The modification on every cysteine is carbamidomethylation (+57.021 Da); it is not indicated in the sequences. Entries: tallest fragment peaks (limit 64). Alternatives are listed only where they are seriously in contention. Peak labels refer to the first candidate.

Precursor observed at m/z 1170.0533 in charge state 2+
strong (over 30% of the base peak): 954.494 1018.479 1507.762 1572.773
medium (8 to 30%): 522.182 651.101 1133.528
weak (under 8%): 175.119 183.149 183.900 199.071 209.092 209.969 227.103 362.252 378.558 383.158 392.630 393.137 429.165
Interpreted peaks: 175.119 y(1), 209.092 b(2)-H2O, 227.103 b(2), 429.165 b(4), 954.494 y(8)-CH4SO, 1018.479 y(8), 1133.528 y(9), 1507.762 y(13)-CH4SO
ID: EPDSEPLPEVLDPEIEDM[Oxidation]IR
Confidence in the match: 0.90
Lower-ranked matches: none found
Modifications: oxidation on M18 | Molecular formula: C100H159N23O39S | Precursor mass error: +1.5 ppm | Backbone bonds with an ion: 5 of 19 | Protein: GMP phosphodiesterase delta subunit domain-containing protein (CHLRE_07g356400v5, A8JFW5) | Species: Chlamydomonas reinhardtii | Residues the ladder does not order: E1-P2, D3-S4, E5-L11, P13-I19

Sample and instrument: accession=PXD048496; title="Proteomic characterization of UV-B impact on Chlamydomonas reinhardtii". The sample under study is from Chlamydomonas reinhardtii. Sample conditions: material: cells, membrane-enriched pellet; treatment: control (UV-B blocked); time: 16 h; medium: High Salt Medium. Cleavage enzyme: trypsin. The instrument in this experiment was Q Exactive HF.